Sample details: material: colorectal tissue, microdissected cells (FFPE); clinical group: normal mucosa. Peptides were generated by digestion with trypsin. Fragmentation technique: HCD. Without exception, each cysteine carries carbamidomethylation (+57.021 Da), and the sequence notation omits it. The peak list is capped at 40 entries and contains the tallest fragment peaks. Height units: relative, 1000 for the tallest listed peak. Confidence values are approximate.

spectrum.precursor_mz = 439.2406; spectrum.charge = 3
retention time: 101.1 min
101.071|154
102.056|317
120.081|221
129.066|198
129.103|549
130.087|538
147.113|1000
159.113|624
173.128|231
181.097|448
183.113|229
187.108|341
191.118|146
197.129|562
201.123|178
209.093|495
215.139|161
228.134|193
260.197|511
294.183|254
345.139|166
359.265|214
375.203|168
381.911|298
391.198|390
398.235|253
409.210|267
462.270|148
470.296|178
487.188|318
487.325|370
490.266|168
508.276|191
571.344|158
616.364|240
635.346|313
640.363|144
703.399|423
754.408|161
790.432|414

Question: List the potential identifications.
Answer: EPISVSSEQVLK 99%

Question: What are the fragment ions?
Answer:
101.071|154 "imm. Q"
102.056|317 "a1"
120.081|221 "unassigned"
129.066|198 "unassigned"
129.103|549 "y1-H2O"
130.087|538 "y1-NH3"
147.113|1000 "y1"
159.113|624 "int(SV-CO)"
173.128|231 "int(IS-CO)"
181.097|448 "unassigned"
183.113|229 "int(IS-H2O)"
187.108|341 "int(SV)"
191.118|146 "unassigned"
197.129|562 "unassigned"
201.123|178 "int(IS)"
209.093|495 "b2-H2O"
215.139|161 "unassigned"
228.134|193 "int(QV)"
260.197|511 "y2"
294.183|254 "unassigned"
345.139|166 "int(SEQ)"
359.265|214 "y3"
375.203|168 "unassigned"
381.911|298 "unassigned"
391.198|390 "unassigned"
398.235|253 "unassigned"
409.210|267 "b4-H2O"
462.270|148 "unassigned"
470.296|178 "y4-NH3"
487.188|318 "unassigned"
487.325|370 "y4"
490.266|168 "unassigned"
508.276|191 "b5-H2O"
571.344|158 "unassigned"
616.364|240 "y5"
635.346|313 "unassigned"
640.363|144 "unassigned"
703.399|423 "y6"
754.408|161 "unassigned"
790.432|414 "y7"

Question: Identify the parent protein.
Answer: Carbonic anhydrase 2 (CA2, P00918), residues 213 to 224.

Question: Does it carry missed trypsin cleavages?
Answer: None present.

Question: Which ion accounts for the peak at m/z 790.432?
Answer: m/z 790.432 is due to y7, that is, the last 7 residues (SSEQVLK), charge 1+.

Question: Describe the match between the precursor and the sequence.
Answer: The calculated m/z comes out at 439.2416, for an error of -2.4 ppm.